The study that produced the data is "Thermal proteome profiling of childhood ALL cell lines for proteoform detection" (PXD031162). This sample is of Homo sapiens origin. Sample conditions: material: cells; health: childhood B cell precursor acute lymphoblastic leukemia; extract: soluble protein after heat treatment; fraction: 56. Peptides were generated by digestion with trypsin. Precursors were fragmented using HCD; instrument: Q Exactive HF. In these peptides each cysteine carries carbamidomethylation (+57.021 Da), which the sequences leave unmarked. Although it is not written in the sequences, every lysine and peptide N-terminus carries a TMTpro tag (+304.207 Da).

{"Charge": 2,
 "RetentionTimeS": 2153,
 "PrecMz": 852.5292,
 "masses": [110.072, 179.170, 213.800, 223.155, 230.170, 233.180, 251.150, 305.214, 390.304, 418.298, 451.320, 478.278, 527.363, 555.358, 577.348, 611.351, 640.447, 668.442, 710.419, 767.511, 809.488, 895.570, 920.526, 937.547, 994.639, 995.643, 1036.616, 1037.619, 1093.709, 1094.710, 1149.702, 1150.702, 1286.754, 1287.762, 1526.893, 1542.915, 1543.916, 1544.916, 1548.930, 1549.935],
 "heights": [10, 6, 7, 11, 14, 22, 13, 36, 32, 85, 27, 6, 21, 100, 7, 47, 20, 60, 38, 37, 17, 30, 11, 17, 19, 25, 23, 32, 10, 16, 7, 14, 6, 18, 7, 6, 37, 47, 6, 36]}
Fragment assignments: 451.320: y1, 611.351: y2, 710.419: y3, 809.488: y4, 937.547: y5, 1036.616: y6, 1149.702: y7, 1286.754: y8, 418.298: b1, 555.358: b2, 668.442: b3, 767.511: b4, 895.570: b5, 994.639: b6, 1093.709: b7, 920.526: y5-NH3, 390.304: a1, 527.363: a2, 640.447: a3, 223.155: internal HI-CO, 251.150: internal HI, 478.278: internal HIVQ, 110.072: immonium H, 305.214: cleaved tag
Proposed sequence: LHIVQVVCK
Estimated confidence: confident
Alternative assignments: none close
Calculated monoisotopic mass: 1703.0413 Da
Intensity explained: 70%
Bond coverage: 8 of 8
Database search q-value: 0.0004
Protein: Chloride intracellular channel protein 1 (CLIC1, O00299)
Protein positions: 184-192
Organism: Homo sapiens